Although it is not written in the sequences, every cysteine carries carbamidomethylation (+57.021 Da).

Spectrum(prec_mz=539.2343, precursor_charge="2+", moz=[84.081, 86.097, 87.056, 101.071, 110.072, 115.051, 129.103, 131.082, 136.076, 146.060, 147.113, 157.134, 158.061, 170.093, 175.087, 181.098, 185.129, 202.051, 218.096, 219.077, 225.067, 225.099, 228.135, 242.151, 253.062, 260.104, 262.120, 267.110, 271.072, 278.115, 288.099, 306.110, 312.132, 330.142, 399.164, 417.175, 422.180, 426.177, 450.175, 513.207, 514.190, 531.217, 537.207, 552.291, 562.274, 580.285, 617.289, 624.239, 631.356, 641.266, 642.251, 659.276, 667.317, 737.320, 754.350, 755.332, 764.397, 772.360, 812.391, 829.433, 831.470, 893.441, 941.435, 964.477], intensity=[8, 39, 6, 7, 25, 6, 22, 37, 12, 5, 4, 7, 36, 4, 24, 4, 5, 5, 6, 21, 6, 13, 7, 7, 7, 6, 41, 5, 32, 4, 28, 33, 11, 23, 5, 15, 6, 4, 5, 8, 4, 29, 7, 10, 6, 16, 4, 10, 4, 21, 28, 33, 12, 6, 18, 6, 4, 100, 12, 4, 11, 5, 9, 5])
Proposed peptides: none found
Precursor neutral mass: 1076.454 Da

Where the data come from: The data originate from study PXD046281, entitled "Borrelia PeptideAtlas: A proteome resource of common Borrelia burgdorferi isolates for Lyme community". The sample was obtained from Borreliella burgdorferi. Conditions of this sample: run type: fraction series; strain: B31-5A4; extract: total proteome, high pH reversed-phase fractionation; fraction: fraction 12.